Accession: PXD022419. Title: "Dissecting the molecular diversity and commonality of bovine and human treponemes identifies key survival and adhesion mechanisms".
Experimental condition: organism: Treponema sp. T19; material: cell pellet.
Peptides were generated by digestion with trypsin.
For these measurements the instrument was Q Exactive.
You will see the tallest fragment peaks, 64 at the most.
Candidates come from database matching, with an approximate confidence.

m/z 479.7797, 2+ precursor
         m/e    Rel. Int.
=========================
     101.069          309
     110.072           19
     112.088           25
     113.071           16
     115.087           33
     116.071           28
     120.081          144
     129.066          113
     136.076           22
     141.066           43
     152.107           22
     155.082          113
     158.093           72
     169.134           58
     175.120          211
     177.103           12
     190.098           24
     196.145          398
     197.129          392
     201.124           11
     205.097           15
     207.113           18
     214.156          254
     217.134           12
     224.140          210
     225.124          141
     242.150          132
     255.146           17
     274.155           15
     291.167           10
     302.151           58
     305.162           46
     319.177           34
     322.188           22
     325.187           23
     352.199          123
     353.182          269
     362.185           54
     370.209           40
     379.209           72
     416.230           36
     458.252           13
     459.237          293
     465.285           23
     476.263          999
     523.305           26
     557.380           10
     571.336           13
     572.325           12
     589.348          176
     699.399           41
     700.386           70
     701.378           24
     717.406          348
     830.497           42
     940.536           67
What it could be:
* QLQIPGFR: 99%
Mods: none
Monoisotopic mass: 957.5396 Da
Cleavages seen: 7 of 7
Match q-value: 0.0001
Protein match: Trigger factor (tig, A0AA87TGH7)
Location: 40-47
Precursor neutral mass: 957.545 Da
Order not shown by the fragments: none
Fragment assignments:
476.26  y4+
717.41  y6+
459.24  y4-NH3+
353.18  b3-NH3+
214.16  a2+
175.12  y1+
224.14  b2-H2O+
589.35  y5+
120.08  imm F
225.12  b2-NH3+
242.15  b2+
352.20  b3-H2O+
155.08  PG internal
158.09  y1-NH3+
379.21  y3+
700.39  y6-NH3+
302.15  PGF internal
362.19  y3-NH3+
305.16  y2-NH3+
830.50  y7+
370.21  b3+
112.09  imm R-NH3
465.29  b4-H2O+
322.19  y2+
205.10  GF internal
458.25  y4-H2O+
177.10  GF-CO internal
572.33  y5-NH3+